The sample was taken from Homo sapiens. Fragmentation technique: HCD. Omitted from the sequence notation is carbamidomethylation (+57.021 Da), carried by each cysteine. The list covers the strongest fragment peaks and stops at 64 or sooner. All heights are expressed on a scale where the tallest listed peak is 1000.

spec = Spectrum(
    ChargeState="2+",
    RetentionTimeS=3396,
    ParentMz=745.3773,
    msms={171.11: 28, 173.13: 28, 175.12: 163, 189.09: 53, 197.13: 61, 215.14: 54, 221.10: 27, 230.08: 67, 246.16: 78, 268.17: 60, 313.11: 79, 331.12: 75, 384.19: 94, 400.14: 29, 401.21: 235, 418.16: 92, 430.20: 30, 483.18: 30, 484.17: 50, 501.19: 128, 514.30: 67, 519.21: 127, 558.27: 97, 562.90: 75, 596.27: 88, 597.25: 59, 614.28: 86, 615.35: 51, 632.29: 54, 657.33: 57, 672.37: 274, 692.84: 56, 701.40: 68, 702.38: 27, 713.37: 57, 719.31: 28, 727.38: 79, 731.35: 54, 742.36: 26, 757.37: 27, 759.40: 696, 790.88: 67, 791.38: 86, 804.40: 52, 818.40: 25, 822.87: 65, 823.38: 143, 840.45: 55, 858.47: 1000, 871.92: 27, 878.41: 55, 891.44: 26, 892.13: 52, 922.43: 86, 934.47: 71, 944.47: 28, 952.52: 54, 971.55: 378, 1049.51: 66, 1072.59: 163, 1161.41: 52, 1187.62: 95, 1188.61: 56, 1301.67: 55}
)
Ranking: {"STNDTIVSGTLPQ(deam)R": "99%"}
Chemical formula: C61H104N18O25 | Calculated mass: 1488.7420 Da | Share of listed intensity explained: 67% | Bond coverage: 11 of 13 | Protein: Fatty acid synthase (FASN, P49327) | Position in protein: 2074-2087 | Species: Homo sapiens | Neutral mass: 1488.740 Da
Fragment ions: 175.12: y1; 189.09: b2; 197.13: internal TI-H2O; 215.14: internal TI; 230.08: internal ND; 313.11: internal TND-H2O; 331.12: internal TND; 384.19: y3-NH3; 400.14: b4-H2O; 401.21: y3; 418.16: b4; 501.19: b5-H2O; 514.30: y4; 519.21: b5; 614.28: b6-H2O; 615.35: y5; 632.29: b6; 672.37: y6; 731.35: b7; 759.40: y7; 840.45: y8-H2O; 858.47: y8; 971.55: y9; 1072.59: y10; 1187.62: y11; 1301.67: y12